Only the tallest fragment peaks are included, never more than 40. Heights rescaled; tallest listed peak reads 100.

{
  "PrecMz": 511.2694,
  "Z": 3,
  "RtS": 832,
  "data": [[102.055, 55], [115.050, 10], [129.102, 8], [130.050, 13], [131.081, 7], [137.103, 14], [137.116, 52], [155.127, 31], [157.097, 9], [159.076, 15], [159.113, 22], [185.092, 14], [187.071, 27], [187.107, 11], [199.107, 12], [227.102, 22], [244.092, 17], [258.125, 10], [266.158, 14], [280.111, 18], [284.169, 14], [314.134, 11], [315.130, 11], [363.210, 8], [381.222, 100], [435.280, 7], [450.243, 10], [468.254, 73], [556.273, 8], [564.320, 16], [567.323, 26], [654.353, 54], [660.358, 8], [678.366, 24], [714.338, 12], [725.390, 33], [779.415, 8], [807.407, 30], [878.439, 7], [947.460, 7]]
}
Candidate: K[Label:13C(6)15N(2)]LGAGEGGEASVSPEK[Label:13C(6)15N(2)] (0.99)
Mods: a heavy SILAC label on K1 and a heavy SILAC label on K16 | Elemental formula: C51[13C]12H106N14[15N]4O25 | Calculated mass: 1530.7860 Da | Error: +0.2 ppm | Matched intensity: 90% | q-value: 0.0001 | Residues the ladder does not order: K1-G5
Interpreted peaks: y3 at 381.222, y4 at 468.254, immonium E at 102.055, y6 at 654.353, y1-H2O at 137.116, y7 at 725.390, y1 at 155.127, b9 at 807.407, internal-GE at 187.071, y5 at 567.323, b8 at 678.366, internal-PE at 227.102, internal-SV-CO at 159.113, internal-GEG at 244.092, b6 at 564.320, internal-AS at 159.076, internal-SP at 185.092, y2-H2O at 266.158, y2 at 284.169, internal-PE-CO at 199.107, internal-SV at 187.107, internal-GAGE at 315.130, internal-SPE at 314.134, y4-H2O at 450.243, internal-GG at 115.050, internal-SP-CO at 157.097, b8-H2O at 660.358, a9 at 779.415, y3-H2O at 363.210, b10 at 878.439, b5 at 435.280, internal-AS-CO at 131.081, b11-H2O at 947.460

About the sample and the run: Species sampled: Homo sapiens. Recorded for this sample: strain: HEK293T; material: nuclear extract pull-down; extract: mononucleosome pull-down, in-gel digest; bait: H2AK119ub1 mononucleosome and unmodified H2A mononucleosome mixed. Enzyme used for proteolysis: trypsin. The fragmentation method was HCD, and the measurements were made on Q Exactive.